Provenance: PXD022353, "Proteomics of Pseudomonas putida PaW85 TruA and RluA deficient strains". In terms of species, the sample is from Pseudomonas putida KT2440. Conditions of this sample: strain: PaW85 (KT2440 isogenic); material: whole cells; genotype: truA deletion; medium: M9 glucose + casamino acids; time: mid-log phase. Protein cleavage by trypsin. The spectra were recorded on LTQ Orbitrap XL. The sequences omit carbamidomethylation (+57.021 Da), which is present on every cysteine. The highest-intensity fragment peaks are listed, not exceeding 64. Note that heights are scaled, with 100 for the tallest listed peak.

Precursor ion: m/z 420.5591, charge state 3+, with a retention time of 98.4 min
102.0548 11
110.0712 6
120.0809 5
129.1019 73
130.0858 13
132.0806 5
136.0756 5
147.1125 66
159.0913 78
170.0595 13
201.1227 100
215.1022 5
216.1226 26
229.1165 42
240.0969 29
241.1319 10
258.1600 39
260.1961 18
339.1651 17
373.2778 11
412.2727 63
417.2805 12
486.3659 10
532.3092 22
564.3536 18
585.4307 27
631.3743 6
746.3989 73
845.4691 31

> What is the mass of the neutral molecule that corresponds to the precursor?
The expression (m/z − 1.00728) × 3 evaluates to 1258.655 Da.

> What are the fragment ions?
147.11: y1 +K
417.28: y4 +AAK
532.31: y5 +D
631.37: y6 +V
746.40: y7 +D
845.47: y8 +V
229.12: b2 +VE
129.10: y1-H2O
130.09: y1-NH3
201.12: a2
215.10: internal VD
102.05: imm E
159.09: imm W

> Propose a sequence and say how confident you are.
VEWVDVDAAKK, confident

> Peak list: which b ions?
b2.

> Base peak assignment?
The peak at m/z 201.1227 is assigned to a2, which represents the first 2 residues (VE), charge 1+, minus CO.